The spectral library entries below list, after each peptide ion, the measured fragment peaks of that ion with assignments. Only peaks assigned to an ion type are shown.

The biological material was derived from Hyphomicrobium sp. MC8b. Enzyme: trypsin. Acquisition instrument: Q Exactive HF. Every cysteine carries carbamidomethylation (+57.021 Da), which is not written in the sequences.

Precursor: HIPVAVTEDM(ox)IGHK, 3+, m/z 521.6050
110.071:74 immonium H;
129.102:23 y1-H2O;
147.113:10 y1;
223.155:100 a2;
251.149:67 b2;
268.165:30 internal PVA;
284.172:6 y2;
308.172:4 internal IGH;
323.182:5 y3-H2O;
341.192:16 y3;
447.269:5 b4;
518.306:16 b5;
608.312:6 y11++;
882.432:13 y8-CH4SO;
946.422:6 y8
Confidence: 99%

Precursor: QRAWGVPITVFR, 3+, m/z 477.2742
101.071:2 a1;
112.087:3 immonium R-NH3;
120.081:27 immonium F;
158.093:11 y1-NH3;
159.092:10 immonium W;
169.134:6 internal VP-CO;
173.129:15 internal TV-CO;
175.119:38 y1;
183.149:78 internal PI-CO;
197.128:6 internal VP;
201.124:11 internal TV;
211.144:20 internal PI;
215.139:3 internal IT;
267.158:2 b2-H2O;
268.139:14 b2-NH3;
285.166:15 b2;
294.181:10 internal PIT-H2O;
312.193:14 internal PIT;
322.187:12 y2;
328.208:3 a3;
339.178:6 b3-NH3;
356.202:2 b3;
366.722:2 y6++;
404.229:4 y3-NH3;
421.254:15 y3;
514.291:9 a4;
522.303:100 y4;
542.285:7 b4;
581.297:6 b5-H2O;
582.281:8 b5-NH3;
599.305:88 b5;
617.376:3 y5-H2O;
635.387:42 y5;
670.378:87 a6;
680.367:2 b6-H2O;
698.375:30 b6;
732.440:64 y6
Confidence: 99%

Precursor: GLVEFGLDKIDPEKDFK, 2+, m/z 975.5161
143.118:19 a2;
147.113:11 y1;
171.112:18 b2;
227.101:6 internal PE;
229.118:24 internal VE;
244.130:6 internal DK;
270.181:27 b3;
294.182:40 y2;
371.229:7 a4;
399.224:5 b4;
409.208:20 y3;
433.208:11 internal VEFG;
470.225:22 internal DPEK;
537.294:17 y4;
617.290:11 internal PEKDF;
763.401:100 y6;
878.423:18 y7;
991.513:7 y8;
1072.589:7 b10;
1119.590:7 y9;
1187.634:45 b11;
1234.614:8 y10;
1347.717:9 y11;
1404.723:22 y12;
1551.796:7 y13
Confidence: 99%

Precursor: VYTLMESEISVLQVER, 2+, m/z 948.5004
136.076:52 immonium Y;
158.092:3 y1-NH3;
175.119:40 y1;
187.144:22 internal TL-CO;
197.129:3 internal TL-H2O;
215.139:25 internal TL;
217.136:3 internal LM-CO;
229.119:3 internal VE;
235.144:48 a2;
242.149:7 internal LQ;
245.133:6 internal LM;
247.107:14 internal YT-H2O;
261.091:14 internal ME;
263.139:47 b2;
265.118:12 internal YT;
287.137:4 y2-NH3;
304.162:11 y2;
341.220:4 internal VLQ;
346.176:54 b3-H2O;
360.192:21 internal YTL-H2O;
364.186:47 b3;
374.177:4 internal LME;
378.203:7 internal YTL;
386.201:4 y3-NH3;
403.231:18 y3;
459.261:15 b4-H2O;
475.222:7 internal TLME;
514.265:4 y4-NH3;
531.290:22 y4;
644.375:37 y5;
743.444:20 y6;
830.475:71 y7;
943.557:59 y8;
1072.598:34 y9;
1159.632:100 y10;
1270.663:17 y11-H2O;
1288.675:83 y11;
1419.719:76 y12;
1532.807:21 y13;
1633.850:15 y14
Confidence: 90%

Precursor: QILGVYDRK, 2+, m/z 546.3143
84.045:10 immonium Q-NH3;
84.081:86 immonium K-NH3;
86.097:89 immonium L/I;
101.072:10 a1;
112.087:5 immonium R-NH3;
129.102:100 y1-H2O;
130.086:10 y1-NH3;
136.076:22 immonium Y;
147.113:17 y1;
214.155:65 a2;
224.139:18 b2-H2O;
242.149:10 b2;
303.215:24 y2;
338.208:9 b3-NH3;
581.306:28 y4;
680.373:7 y5;
737.392:53 y6;
850.478:45 y7
Confidence: 99%